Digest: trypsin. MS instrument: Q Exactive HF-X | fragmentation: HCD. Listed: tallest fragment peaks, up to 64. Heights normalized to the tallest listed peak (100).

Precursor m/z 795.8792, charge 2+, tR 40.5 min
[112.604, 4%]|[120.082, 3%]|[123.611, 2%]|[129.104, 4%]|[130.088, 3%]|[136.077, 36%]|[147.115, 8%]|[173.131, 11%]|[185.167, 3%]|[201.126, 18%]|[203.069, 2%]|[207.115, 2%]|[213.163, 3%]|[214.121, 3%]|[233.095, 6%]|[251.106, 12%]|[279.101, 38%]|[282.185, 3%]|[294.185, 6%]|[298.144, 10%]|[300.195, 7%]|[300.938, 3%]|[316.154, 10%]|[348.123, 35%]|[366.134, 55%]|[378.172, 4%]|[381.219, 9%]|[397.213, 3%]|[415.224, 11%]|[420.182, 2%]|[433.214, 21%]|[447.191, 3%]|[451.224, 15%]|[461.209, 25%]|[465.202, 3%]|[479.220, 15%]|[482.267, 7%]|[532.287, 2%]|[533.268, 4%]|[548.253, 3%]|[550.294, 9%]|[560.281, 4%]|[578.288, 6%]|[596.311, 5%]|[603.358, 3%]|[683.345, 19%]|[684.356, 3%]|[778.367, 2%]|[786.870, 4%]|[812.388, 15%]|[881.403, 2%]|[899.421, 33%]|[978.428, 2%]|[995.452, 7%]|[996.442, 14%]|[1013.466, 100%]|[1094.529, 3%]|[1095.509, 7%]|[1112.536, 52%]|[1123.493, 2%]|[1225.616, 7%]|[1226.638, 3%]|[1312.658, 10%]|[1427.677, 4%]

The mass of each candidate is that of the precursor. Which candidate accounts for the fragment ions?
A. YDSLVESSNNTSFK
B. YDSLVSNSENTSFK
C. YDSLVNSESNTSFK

YDSLVNSESNTSFK, candidate C. b and y ions that find a matching peak: 15 for A, 15 for B and 17 for C.

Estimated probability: 99%
Peak assignments: Imm-F at 120.082, y1-H2O at 129.104, y1-NH3 at 130.088, Imm-Y at 136.077, y1 at 147.115, internal SL-CO at 173.131, internal LV-CO at 185.167, internal SL at 201.126, internal DS at 203.069, internal LV at 213.163, internal VN at 214.121, a2 at 251.106, b2 at 279.101, internal SLV-H2O at 282.185, y2 at 294.185, internal DSL-H2O at 298.144, internal SLV at 300.195, internal DSL at 316.154, b3-H2O at 348.123, b3 at 366.134, y3 at 381.219, internal DSLV at 415.224, a4 at 451.224, b4-H2O at 461.209, b4 at 479.220, y4 at 482.267, y10-NH3^2 at 548.253, a5 at 550.294, b5-H2O at 560.281, b5 at 578.288, y5 at 596.311, y6 at 683.345, precursor-H2O^2 at 786.870, y7 at 812.388, y8-H2O at 881.403, y8 at 899.421, y9-H2O at 995.452, y9-NH3 at 996.442, y9 at 1013.466, y10-H2O at 1094.529, y10-NH3 at 1095.509, y10 at 1112.536, y11 at 1225.616, y12 at 1312.658, y13 at 1427.677